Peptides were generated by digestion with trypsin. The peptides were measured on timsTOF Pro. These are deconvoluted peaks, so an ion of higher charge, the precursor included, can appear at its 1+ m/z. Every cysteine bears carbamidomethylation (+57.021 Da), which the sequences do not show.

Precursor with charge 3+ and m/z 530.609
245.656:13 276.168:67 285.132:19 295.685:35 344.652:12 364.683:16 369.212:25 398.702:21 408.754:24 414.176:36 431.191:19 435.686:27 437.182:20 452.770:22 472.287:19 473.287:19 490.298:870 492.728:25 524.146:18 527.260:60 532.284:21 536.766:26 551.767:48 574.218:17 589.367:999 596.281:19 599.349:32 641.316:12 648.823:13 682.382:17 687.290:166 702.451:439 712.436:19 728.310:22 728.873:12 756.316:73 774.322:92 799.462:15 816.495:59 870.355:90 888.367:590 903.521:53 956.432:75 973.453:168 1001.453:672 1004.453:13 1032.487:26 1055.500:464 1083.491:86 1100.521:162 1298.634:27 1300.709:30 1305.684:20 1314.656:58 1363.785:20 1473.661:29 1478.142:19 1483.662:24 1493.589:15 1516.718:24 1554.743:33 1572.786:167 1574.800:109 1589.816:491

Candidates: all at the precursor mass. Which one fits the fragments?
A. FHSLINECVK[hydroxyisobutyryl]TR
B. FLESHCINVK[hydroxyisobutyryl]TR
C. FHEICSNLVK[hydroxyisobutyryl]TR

Option C, FHEICSNLVK[hydroxyisobutyryl]TR. Tally of matched b and y ions: 9 for A, 10 for B and 19 for C.

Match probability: 0.90
Fragment assignments:
y3++	245.66
y2	276.17
b2	285.13
y6++	408.75
b3	414.18
b7-H2O++	435.69
y3-H2O	472.29
y3	490.30
b4	527.26
y8++	532.28
y4	589.37
b10-H2O++	648.82
b5	687.29
y5	702.45
b6-H2O	756.32
b6	774.32
y6-NH3	799.46
y6	816.50
b7-H2O	870.36
b7	888.37
y7	903.52
a8	973.45
b8	1001.45
b9-NH3	1083.49
b9	1100.52
y10	1305.68
b10	1314.66
precursor	1589.82